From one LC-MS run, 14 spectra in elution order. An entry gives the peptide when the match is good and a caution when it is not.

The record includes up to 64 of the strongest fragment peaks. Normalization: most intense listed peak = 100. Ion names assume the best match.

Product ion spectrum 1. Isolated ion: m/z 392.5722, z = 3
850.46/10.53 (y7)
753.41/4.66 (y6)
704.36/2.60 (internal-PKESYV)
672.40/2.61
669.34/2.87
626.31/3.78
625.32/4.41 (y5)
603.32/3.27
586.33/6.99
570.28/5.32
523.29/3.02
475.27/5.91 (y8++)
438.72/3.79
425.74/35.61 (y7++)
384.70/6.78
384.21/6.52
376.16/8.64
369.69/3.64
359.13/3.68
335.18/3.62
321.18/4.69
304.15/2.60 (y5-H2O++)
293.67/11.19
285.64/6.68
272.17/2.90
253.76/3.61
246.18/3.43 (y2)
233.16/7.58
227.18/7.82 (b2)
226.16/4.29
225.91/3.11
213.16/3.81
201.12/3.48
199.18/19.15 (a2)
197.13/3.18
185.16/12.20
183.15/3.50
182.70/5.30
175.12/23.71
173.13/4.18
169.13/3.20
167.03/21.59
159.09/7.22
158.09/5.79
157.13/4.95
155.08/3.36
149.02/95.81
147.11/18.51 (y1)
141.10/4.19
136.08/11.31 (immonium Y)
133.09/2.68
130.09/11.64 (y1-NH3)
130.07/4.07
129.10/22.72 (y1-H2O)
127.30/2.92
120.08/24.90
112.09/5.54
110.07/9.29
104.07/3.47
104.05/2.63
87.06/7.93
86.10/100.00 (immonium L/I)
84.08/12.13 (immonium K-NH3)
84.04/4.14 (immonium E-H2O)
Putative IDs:
#1 LLVPKESYVK: confident, 99%
Modifications: none; Source protein: GTPase Era, mitochondrial (ERAL1, O75616)

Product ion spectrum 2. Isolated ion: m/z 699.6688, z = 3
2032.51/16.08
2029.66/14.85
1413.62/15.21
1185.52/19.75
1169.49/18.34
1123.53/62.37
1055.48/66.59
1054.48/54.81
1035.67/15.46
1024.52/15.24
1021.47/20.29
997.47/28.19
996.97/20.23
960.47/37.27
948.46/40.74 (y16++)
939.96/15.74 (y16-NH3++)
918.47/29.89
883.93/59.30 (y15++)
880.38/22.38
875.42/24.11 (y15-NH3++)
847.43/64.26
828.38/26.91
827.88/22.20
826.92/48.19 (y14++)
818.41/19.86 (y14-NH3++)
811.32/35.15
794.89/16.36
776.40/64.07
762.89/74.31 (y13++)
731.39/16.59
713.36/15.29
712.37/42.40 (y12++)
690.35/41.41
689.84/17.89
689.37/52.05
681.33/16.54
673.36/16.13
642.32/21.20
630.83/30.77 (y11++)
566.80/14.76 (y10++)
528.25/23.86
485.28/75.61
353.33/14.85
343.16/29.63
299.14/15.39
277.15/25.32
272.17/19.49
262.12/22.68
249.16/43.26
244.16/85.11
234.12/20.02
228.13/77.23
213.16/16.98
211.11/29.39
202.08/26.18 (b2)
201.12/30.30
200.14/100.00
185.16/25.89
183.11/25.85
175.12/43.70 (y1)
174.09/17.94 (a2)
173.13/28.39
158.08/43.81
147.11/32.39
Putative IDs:
#1 NSENQTYQALDSLNTSRR: probable, 90%
Modifications: none; Source protein: DNA repair and recombination protein RAD54-like (RAD54L, Q92698)

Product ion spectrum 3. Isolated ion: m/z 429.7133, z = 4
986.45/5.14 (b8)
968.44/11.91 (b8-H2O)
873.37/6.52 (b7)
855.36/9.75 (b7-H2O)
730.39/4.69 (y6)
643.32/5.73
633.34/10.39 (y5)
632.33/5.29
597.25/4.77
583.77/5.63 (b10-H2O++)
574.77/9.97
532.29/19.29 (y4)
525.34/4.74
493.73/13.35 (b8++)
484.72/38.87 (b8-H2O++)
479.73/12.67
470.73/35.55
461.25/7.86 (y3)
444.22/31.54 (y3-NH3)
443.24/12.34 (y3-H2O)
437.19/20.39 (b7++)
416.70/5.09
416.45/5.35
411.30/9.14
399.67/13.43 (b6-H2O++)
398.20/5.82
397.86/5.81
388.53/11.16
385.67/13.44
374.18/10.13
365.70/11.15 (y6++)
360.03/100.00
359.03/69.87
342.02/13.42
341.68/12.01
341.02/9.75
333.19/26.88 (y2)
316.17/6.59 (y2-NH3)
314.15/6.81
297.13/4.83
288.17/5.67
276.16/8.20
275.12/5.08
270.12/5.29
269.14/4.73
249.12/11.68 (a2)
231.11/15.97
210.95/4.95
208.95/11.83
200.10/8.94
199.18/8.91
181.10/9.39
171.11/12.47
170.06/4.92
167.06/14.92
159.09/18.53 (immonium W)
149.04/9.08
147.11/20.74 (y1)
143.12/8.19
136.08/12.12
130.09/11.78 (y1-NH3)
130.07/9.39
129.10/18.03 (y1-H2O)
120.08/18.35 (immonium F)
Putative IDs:
#1 EFMDRHGIPTAQWK: confident, 99%
Modifications: none; Source protein: Trifunctional purine biosynthetic protein adenosine-3 (GART, P22102)

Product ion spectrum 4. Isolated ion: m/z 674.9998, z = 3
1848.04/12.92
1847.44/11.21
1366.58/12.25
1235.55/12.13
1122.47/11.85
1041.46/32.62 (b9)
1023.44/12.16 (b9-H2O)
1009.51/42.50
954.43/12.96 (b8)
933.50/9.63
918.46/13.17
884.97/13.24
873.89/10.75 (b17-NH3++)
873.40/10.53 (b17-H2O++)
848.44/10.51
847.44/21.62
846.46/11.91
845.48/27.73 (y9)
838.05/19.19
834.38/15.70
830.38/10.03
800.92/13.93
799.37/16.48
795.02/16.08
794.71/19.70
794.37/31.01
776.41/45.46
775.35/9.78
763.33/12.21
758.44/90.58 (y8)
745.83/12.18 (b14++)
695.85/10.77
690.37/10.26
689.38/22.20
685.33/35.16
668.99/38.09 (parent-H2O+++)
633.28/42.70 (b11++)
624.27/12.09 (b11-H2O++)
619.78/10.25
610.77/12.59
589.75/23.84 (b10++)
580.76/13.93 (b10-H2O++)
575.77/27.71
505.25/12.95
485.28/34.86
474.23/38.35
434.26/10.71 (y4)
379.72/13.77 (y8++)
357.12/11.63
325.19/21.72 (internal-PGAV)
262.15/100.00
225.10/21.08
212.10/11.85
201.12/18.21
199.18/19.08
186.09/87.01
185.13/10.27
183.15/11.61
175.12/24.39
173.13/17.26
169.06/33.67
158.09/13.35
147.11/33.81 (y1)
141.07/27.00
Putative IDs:
#1 SDVFRDSFSHSPGAVSSLK: probable, 90%
Modifications: none; Source protein: WD repeat and coiled-coil-containing protein (WDCP, Q9H6R7)

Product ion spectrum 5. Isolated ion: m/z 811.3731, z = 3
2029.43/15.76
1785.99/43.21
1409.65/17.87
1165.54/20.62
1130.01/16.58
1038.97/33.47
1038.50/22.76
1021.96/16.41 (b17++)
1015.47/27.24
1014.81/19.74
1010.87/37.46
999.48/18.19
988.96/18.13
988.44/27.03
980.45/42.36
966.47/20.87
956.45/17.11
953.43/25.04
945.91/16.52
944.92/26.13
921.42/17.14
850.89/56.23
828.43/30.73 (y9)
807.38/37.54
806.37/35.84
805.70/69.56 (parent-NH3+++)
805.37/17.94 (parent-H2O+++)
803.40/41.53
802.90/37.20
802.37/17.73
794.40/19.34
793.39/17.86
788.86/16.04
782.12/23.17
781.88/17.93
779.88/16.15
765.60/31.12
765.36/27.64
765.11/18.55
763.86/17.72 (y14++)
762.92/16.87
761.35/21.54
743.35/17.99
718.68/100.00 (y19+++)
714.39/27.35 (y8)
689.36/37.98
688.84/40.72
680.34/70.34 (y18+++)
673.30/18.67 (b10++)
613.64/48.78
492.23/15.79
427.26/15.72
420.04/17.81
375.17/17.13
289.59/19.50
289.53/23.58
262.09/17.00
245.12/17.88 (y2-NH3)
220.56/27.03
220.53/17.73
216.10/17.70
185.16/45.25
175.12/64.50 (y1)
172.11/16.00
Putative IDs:
#1 YDDAERRFYEQMNGPVAGASR: probable, 90%
Modifications: none; Source protein: Elongation factor 1-delta (EEF1D, P29692)

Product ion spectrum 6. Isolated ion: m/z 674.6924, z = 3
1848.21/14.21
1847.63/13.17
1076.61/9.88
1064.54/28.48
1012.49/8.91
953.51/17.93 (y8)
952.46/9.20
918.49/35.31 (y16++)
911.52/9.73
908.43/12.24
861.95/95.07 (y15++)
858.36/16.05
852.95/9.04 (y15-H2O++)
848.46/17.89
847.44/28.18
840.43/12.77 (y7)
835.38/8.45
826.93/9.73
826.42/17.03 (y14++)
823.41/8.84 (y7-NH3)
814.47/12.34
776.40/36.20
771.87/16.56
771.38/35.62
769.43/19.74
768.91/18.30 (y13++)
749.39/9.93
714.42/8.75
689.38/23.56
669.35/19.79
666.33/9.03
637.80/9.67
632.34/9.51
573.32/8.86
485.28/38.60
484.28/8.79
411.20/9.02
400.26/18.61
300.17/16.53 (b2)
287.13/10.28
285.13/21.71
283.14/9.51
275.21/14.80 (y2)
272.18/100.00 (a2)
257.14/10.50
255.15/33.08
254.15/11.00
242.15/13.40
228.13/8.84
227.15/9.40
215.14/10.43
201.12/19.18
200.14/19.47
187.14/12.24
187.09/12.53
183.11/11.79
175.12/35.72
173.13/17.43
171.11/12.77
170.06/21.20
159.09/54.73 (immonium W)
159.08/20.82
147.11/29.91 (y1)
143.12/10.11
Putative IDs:
#1 WIADGQRELIESYSVKK: probable, 90%
Modifications: none; Source protein: tRNA (guanine(10)-N(2))-methyltransferase TRMT11 (TRMT11, Q7Z4G4)

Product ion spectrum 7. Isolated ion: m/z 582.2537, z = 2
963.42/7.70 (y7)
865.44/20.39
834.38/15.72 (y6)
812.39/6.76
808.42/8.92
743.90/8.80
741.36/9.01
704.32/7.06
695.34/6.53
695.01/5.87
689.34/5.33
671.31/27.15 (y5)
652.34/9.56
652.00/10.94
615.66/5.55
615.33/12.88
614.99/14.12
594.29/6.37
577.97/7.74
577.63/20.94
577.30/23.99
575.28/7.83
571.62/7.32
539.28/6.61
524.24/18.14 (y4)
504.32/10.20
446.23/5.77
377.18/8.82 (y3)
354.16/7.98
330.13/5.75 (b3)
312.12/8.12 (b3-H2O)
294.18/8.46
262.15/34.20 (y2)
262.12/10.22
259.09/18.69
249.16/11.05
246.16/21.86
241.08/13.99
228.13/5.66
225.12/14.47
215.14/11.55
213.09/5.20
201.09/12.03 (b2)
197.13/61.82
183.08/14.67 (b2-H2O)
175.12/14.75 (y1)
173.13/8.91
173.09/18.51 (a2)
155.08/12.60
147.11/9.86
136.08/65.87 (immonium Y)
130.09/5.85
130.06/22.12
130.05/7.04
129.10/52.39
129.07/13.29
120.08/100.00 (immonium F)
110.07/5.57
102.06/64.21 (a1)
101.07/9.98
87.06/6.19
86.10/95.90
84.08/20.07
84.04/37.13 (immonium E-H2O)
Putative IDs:
#1 EAEYFFDSR: confident, 99%
Modifications: none; Source protein: Terminal uridylyltransferase 4 (TUT4, Q5TAX3)

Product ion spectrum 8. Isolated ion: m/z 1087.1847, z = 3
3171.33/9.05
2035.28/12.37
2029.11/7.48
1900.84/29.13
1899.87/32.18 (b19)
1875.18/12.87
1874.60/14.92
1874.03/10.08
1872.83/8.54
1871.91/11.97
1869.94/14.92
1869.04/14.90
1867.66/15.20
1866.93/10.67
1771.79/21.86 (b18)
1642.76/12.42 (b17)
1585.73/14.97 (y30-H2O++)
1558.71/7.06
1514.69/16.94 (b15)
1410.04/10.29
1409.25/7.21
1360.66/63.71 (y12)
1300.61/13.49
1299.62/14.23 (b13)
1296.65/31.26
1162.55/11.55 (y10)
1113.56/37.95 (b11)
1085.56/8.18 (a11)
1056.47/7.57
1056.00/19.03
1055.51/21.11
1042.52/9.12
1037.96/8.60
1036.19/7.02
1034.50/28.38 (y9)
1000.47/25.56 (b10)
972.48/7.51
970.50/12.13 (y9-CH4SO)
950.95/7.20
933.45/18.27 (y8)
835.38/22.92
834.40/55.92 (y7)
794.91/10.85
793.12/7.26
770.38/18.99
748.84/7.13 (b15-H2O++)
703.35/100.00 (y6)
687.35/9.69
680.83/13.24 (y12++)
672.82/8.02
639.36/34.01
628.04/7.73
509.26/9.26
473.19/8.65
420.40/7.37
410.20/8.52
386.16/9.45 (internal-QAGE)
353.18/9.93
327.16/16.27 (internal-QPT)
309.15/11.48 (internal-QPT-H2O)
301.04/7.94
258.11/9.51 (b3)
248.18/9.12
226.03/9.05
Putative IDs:
#1 AADGPGDRFIIGESQAGEQPTQTVMPGQVM(ox)R: likely, 80%
#2 AADGPGDRFIIGESQAGEQPTQTVM(ox)PGQVMR: unlikely, 5%
Source protein: Gephyrin (GPHN, Q9NQX3)

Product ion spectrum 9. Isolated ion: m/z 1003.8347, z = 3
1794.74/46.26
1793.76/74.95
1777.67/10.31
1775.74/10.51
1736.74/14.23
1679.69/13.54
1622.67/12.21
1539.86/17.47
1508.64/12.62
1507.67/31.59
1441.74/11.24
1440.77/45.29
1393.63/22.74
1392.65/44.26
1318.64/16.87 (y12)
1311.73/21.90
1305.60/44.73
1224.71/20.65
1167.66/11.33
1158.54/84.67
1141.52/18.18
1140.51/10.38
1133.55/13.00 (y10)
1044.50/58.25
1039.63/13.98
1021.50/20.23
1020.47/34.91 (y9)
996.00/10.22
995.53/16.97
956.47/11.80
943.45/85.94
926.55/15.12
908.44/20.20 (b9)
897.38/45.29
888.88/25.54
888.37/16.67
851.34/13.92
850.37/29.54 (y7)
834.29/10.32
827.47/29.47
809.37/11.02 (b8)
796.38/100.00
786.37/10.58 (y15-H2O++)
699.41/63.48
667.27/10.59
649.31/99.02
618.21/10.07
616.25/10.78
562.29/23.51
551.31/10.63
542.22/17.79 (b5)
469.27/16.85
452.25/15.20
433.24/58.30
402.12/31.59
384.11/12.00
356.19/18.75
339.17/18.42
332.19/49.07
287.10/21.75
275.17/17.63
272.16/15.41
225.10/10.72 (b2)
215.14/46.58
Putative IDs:
#1 SHSTEPGLVLTLGQGDVGQLGLGENVM(ox)ER: probable, 90%
Modifications: oxidation on M27; Source protein: Regulator of chromosome condensation (RCC1, P18754)

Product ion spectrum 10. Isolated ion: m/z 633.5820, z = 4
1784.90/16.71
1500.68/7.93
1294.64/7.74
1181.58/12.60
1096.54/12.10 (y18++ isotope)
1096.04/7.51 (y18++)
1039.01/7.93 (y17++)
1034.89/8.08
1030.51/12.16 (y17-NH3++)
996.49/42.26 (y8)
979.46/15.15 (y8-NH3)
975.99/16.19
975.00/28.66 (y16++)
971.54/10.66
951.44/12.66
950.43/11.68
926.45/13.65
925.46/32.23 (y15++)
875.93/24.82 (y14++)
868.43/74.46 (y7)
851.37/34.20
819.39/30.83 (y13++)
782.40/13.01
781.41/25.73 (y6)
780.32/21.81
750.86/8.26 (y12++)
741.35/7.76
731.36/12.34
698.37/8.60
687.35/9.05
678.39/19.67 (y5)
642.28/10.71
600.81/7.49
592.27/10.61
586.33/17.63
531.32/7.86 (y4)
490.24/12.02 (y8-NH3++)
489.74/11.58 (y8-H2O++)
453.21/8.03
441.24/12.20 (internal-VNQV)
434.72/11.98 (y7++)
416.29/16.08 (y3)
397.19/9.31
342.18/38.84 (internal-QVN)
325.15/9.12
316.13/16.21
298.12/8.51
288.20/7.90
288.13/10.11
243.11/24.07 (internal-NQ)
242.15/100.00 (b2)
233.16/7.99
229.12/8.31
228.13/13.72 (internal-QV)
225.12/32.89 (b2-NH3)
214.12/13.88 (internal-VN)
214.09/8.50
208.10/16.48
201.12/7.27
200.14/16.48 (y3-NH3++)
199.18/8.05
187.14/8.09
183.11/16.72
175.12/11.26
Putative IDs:
#1 LQVNQVVIHEDFIQSCFDRLK: confident, 99%
Modifications: none; Source protein: Ubiquitin carboxyl-terminal hydrolase 9X (USP9X, Q93008)

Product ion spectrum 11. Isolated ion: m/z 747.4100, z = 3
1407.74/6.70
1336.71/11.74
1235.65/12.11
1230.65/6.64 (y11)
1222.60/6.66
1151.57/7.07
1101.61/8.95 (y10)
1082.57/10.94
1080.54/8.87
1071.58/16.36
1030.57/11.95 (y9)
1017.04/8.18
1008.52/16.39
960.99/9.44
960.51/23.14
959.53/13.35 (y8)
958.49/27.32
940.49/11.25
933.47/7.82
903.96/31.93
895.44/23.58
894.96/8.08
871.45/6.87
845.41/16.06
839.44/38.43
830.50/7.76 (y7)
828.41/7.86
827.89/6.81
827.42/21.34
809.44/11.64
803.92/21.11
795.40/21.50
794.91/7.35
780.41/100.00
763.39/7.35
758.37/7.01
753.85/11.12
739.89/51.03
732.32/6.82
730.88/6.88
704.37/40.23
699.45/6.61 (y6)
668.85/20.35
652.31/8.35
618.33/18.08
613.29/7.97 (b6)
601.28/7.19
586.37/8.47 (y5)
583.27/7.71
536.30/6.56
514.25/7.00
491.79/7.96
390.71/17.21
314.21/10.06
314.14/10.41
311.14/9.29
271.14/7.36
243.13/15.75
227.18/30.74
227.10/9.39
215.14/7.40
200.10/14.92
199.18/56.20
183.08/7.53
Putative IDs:
#1 RGVNADKVGIEAAEMLLANLR: probable, 90%
Modifications: none; Source protein: RNA 3'-terminal phosphate cyclase (RTCA, O00442)
Probably co-isolated: LISPESTVMLLEAQAATGGIIDPHRNEK, 4+, precursor 748.39. Ions: 227.18 is b2 | 314.21 is b3 | 780.41 is y6 | 958.49 is b9 | 1008.52 is y8 | 1071.58 is b10 | 1235.65 is y11

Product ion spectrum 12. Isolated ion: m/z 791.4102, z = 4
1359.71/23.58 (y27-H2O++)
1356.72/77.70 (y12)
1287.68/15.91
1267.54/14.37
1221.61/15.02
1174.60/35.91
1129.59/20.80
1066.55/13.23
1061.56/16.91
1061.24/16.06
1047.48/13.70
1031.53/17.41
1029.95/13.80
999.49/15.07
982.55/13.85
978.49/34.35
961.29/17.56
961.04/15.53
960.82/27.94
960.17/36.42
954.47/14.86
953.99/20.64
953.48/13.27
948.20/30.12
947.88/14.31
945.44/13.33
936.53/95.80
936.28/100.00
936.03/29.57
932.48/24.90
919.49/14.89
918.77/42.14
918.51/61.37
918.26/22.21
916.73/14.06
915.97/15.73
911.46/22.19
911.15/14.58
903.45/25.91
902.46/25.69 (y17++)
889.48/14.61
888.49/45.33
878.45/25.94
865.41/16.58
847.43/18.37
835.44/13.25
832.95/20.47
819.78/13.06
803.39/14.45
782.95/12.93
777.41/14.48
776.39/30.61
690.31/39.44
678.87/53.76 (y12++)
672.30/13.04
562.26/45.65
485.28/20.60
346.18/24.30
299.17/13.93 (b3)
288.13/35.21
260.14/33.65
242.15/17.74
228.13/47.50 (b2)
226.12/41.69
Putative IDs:
#1 NIAQIAVVMGSCTAGGAYVPAMADENIIVRK: possible, 60%
#2 none of these: possible, 40%
Probably co-isolated: ELDALGHELPVLAPQWEGYDELQTDGNR, 4+, precursor 792.13. Ions: 346.18 is y3 | 562.26 is y5 | 690.31 is y6 | 803.39 is y7 | 978.49 is b9 | 1174.60 is b11

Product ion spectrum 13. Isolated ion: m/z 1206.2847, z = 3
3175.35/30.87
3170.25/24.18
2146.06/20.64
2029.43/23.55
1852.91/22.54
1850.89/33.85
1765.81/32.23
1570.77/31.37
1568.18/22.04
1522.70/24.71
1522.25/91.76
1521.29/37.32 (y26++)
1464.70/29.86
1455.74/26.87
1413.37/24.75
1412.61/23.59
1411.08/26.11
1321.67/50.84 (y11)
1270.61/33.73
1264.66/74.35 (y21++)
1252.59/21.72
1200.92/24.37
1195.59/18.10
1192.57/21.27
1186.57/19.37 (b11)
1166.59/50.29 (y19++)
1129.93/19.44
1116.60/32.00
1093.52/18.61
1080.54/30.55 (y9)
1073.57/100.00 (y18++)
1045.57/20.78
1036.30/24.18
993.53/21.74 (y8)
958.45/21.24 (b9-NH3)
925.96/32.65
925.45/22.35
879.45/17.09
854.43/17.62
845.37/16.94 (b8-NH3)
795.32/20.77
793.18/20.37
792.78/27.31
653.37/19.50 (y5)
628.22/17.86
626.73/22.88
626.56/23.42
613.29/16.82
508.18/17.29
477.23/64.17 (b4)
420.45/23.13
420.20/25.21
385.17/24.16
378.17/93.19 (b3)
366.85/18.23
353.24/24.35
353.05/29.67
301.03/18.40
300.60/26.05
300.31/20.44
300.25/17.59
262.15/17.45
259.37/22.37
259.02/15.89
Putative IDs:
#1 TEFVVDNGLNPVWPAKPFHFQISNPEFAFLR: probable, 90%
Modifications: none; Source protein: 1-phosphatidylinositol 4,5-bisphosphate phosphodiesterase gamma-1 (PLCG1, P19174)

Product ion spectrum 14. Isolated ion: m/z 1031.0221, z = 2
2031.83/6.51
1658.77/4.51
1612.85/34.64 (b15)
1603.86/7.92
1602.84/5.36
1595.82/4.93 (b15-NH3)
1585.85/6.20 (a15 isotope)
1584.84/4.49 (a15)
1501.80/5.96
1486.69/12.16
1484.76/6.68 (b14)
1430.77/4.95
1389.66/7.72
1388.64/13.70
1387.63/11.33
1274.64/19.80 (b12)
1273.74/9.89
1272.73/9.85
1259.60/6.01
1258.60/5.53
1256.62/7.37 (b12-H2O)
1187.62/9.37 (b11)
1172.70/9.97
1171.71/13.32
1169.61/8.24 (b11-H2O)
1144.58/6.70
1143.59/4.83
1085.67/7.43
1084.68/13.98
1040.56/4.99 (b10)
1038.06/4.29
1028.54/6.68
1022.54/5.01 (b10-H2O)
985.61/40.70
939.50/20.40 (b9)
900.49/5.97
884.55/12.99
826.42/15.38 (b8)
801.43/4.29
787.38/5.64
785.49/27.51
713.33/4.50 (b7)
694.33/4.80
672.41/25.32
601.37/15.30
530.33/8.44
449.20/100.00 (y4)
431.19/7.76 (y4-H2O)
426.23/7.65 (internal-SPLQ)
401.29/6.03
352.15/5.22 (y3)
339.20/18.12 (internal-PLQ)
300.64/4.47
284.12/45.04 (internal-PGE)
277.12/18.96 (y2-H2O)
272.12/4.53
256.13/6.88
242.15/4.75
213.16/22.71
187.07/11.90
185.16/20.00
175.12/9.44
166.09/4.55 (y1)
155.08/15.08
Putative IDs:
#1 HISFGGNLITFSPLQPGEF: confident, 99%
Modifications: none; Source protein: Disks large-associated protein 5 (DLGAP5, Q15398)
Probably co-isolated: VLVDMSRVQDDEVGDGTTSVTVLAAELLR, 3+, precursor 1030.20. Ions: 175.12 is y1 | 213.16 is b2 | 401.29 is y3 | 530.33 is y4 | 672.41 is y6 | 785.49 is y7 | 801.43 is b7 | 884.55 is y8 | 985.61 is y9 | 1143.59 is b10 | 1258.60 is b11 | 1658.77 is b15

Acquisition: Sample: Homo sapiens. Sample details: strain: HEK293; material: cell lysate; extract: GFP-Trap affinity pull-down. Proteins were digested with trypsin. Setup: Q Exactive HF-X, HCD.